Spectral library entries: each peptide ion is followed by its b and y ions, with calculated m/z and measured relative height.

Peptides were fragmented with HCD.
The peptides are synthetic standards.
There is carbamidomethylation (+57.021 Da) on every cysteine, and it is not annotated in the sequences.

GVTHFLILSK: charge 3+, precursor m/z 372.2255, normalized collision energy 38
234.145 1.00 y2
147.113 0.98 y1
347.229 0.44 y3
157.097 0.13 b2
460.313 0.13 y4
395.204 0.10 b4
542.272 0.09 b5
720.465 0.07 y6
429.266 0.05 y7(2+)
258.145 0.04 b3
655.356 0.02 b6
479.790 0.01 y8(2+)

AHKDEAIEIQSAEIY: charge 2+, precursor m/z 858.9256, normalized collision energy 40
209.103 1.00 b2
894.432 0.99 b8
652.305 0.69 b6
765.389 0.65 b7
182.081 0.65 y1
581.268 0.38 b5
447.719 0.30 b8(2+)
1007.516 0.24 b9
504.261 0.23 b9(2+)
383.198 0.22 b7(2+)
452.225 0.22 b4
295.165 0.20 y2
337.198 0.17 b3
823.407 0.11 y14(2+)
611.807 0.09 b11(2+)
582.277 0.08 y5
710.336 0.07 y6

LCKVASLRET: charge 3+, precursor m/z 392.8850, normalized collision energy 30
676.362 1.00 y6
775.431 0.86 y7
605.325 0.75 y5
532.282 0.56 y9(2+)
518.293 0.30 y4
405.209 0.25 y3
572.323 0.22 b5
120.066 0.16 y1
452.267 0.15 y8(2+)
274.122 0.13 b2
501.285 0.12 b4
659.354 0.05 b6
286.665 0.04 b5(2+)
903.526 0.02 y8
303.166 0.02 y5(2+)
402.217 0.02 b3
251.146 0.01 b4(2+)

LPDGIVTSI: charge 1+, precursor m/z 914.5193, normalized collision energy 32
383.193 1.00 b4
496.277 0.57 b5
595.345 0.36 b6
801.435 0.12 y8
696.393 0.09 b7
326.171 0.08 b3
783.425 0.06 b8
211.144 0.06 b2
219.134 0.06 y2
320.182 0.04 y3
419.250 0.02 y4
532.334 0.01 y5
132.102 0.01 y1

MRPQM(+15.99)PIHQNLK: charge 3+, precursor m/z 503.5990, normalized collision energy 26
639.357 1.00 y5
330.651 0.75 b5(2+)
625.300 0.57 b10(2+)
147.113 0.49 y1
849.494 0.48 y7
660.296 0.47 b5
513.260 0.37 b4
681.842 0.29 b11(2+)
611.324 0.28 y10(2+)
425.251 0.22 y7(2+)
320.182 0.21 y5(2+)
288.149 0.16 b2
870.432 0.15 b7
435.720 0.13 b7(2+)
502.298 0.12 y4
379.178 0.11 b6(2+)
568.279 0.10 b9(2+)
257.134 0.10 b4(2+)
374.240 0.06 y3
752.441 0.05 y6

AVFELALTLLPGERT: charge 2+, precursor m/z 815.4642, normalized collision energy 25
559.283 1.00 y5
672.367 0.34 y6
886.499 0.19 y8
631.345 0.18 b6
785.452 0.15 y7
999.583 0.12 y9
447.224 0.12 b4
1070.620 0.11 y10
744.429 0.09 b7
1071.645 0.07 b10
845.477 0.05 b8
318.181 0.04 b3
276.167 0.04 y2
958.561 0.03 b9
1183.704 0.03 y11
462.231 0.03 y4
171.113 0.03 b2
1312.747 0.01 y12
1459.816 0.01 y13
730.411 0.01 y13(2+)
405.209 0.01 y3
120.066 0.01 y1
592.356 0.01 y11(2+)
656.877 0.01 y12(2+)
1168.698 0.01 b11

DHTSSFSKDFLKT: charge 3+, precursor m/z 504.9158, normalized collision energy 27
253.093 1.00 b2
120.066 0.53 y1
630.827 0.47 y11(2+)
248.160 0.38 y2
633.293 0.34 b11(2+)
503.217 0.34 b9(2+)
576.751 0.33 b10(2+)
623.340 0.20 y5
354.141 0.19 b3
697.341 0.17 b12(2+)
528.205 0.16 b5
580.303 0.14 y10(2+)
508.313 0.12 y4
762.305 0.11 b7
675.273 0.11 b6
419.737 0.08 y7(2+)
838.467 0.07 y7
751.435 0.06 y6
441.173 0.06 b4
361.245 0.06 y3
1265.580 0.06 b11
376.221 0.05 y6(2+)
1152.496 0.05 b10
1005.427 0.05 b9
536.787 0.03 y9(2+)
890.400 0.03 b8
445.704 0.03 b8(2+)
381.656 0.01 b7(2+)
1072.567 0.01 y9
312.174 0.01 y5(2+)
338.140 0.01 b6(2+)

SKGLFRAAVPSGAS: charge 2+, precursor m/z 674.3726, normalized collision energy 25
418.193 1.00 y5
930.552 0.90 b9
621.851 0.66 b13(2+)
586.333 0.16 b12(2+)
1132.611 0.15 y12
216.134 0.11 b2
557.822 0.10 b11(2+)
517.262 0.08 y6
831.484 0.08 b8
514.306 0.08 b10(2+)
962.505 0.05 y10
465.780 0.05 b9(2+)
1171.658 0.04 b12
1114.637 0.03 b11
815.437 0.03 y9
630.857 0.03 y13(2+)
177.087 0.03 y2
689.409 0.02 b6
386.240 0.02 b4
321.140 0.02 y4
760.446 0.02 b7
106.050 0.01 y1
234.108 0.01 y3
533.308 0.01 b5

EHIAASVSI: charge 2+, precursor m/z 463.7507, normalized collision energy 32
219.134 1.00 y2
132.102 0.75 y1
267.109 0.65 b2
380.193 0.60 b3
522.267 0.43 b5
451.230 0.34 b4
708.367 0.13 b7
110.071 0.04 imm H